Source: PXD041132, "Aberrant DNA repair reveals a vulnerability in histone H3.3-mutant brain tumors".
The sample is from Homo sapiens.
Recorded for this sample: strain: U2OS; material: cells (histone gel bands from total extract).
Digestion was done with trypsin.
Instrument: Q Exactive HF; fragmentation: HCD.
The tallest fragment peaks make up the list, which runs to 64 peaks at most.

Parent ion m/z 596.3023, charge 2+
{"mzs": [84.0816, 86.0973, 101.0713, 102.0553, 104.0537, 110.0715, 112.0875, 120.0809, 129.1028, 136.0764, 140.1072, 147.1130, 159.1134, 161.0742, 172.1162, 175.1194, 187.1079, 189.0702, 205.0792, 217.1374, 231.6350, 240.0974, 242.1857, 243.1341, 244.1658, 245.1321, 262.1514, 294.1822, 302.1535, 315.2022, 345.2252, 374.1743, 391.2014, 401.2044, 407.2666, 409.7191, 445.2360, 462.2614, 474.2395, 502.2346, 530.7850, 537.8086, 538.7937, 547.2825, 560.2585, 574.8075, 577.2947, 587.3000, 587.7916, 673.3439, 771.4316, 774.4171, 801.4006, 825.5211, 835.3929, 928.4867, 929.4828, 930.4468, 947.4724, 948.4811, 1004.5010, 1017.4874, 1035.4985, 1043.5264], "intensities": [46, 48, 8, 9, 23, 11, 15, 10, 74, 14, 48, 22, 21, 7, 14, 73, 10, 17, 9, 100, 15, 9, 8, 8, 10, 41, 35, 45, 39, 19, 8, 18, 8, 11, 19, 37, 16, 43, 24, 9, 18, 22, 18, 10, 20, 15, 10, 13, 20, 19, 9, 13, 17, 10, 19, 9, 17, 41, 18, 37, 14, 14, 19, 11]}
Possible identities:
1. MLEQLDMRR [99%]
Formula: C48H86N16O15S2 | Calculated monoisotopic mass: 1190.5900 Da | Measured neutral mass: 1190.590 Da
Identified fragments:
  217.14 a2
  175.12 y1
  86.10 Imm-L/I
  462.26 y3
  245.13 b2
  930.45 y7-NH3
  409.72 y6^2
  474.24 y7^2
  104.05 Imm-M
  560.26 y4-NH3
  587.79 prec-NH3^2
  673.34 y5-NH3
  530.79 y8^2
  374.17 b3
  947.47 y7
  801.40 y6-NH3
  445.24 y3-NH3
  112.09 Imm-R-NH3
  1017.49 b8
  587.30 prec-H2O^2
  401.20 y6-NH3^2
  1043.53 y8-NH3
  577.29 y4
  102.06 Imm-E
  502.23 b4
  101.07 Imm-Q
  243.13 int LE